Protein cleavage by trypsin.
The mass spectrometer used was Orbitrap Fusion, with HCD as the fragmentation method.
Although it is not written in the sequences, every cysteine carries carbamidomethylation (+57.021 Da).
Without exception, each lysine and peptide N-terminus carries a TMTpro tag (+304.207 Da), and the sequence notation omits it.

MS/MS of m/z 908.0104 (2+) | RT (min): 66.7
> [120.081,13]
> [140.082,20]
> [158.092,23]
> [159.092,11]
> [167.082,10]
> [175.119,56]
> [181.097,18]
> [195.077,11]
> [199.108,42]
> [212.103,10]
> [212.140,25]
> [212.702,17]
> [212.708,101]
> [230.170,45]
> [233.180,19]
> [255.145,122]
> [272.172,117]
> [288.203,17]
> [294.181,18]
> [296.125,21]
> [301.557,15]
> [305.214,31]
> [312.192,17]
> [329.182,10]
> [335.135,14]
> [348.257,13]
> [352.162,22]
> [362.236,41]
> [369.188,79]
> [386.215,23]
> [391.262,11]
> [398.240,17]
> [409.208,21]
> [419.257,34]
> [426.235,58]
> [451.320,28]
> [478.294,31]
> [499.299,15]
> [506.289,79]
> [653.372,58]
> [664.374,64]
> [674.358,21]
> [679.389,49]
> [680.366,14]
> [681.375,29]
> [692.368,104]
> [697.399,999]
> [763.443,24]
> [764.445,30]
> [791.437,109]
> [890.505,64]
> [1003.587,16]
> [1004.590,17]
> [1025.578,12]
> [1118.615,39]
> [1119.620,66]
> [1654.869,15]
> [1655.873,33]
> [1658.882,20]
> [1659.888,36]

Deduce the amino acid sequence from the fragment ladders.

The neutral mass calculated from the precursor m/z 908.0104 and charge 2+ is 1814.006 Da.

The y series goes from the C-terminus, and its starting value is water plus a proton (19.018):
y1 175.119: +156.101 = R
y2 272.172: +97.053 = P
y3 386.215: +114.043 = N
y4 499.299: +113.084 = L/I
y6 697.399: +198.100 = perhaps P + T (order unknown)
Step from the last y ion to MH+: 1117.61 = an unassigned stretch

From a start of one proton (1.007), the b ions read from the N-terminal end:
b1 362.236: +361.229 = G with the terminal +304.21
b2 419.257: +57.021 = G
b3 506.289: +87.032 = S
b4 692.368: +186.079 = W
b5 791.437: +99.069 = V
b6 890.505: +99.068 = V
b7 1003.587: +113.082 = L/I
b8 1118.615: +115.028 = D

Partial sequence: GGSWVVLD[198.100]LNPR. L stands for leucine or isoleucine, which have the same mass.

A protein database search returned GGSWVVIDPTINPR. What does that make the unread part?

PT accounts for the 198.100 gap (calc. 198.100).
Its calculated mass is 1814.001 Da, and the precursor gives 1814.006.

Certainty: confident, 99%
Peak assignments: y6 at 697.399 | y2-NH3 at 255.145 | y2 at 272.172 | b5 at 791.437 | b4 at 692.368 | b3 at 506.289 | y3-NH3 at 369.188 | b6 at 890.505 | a4 at 664.374 | internal PTIN at 426.235 | y1 at 175.119 | y6-H2O at 679.389 | internal PT at 199.108 | b1 at 362.236 | b8 at 1118.615 | b2 at 419.257 | a3 at 478.294 | tag ion at 305.214 | a5 at 763.443 | y1-NH3 at 158.092 | y3 at 386.215 | b4-H2O at 674.358 | internal PT-H2O at 181.097 | internal PTI-H2O at 294.181 | b7 isotope at 1004.590 | internal PTI at 312.192 | b7 at 1003.587 | y4 at 499.299 | y6-NH3 at 680.366 | immonium W at 159.092 | a2 at 391.262 | internal TIN at 329.182 | internal NP at 212.103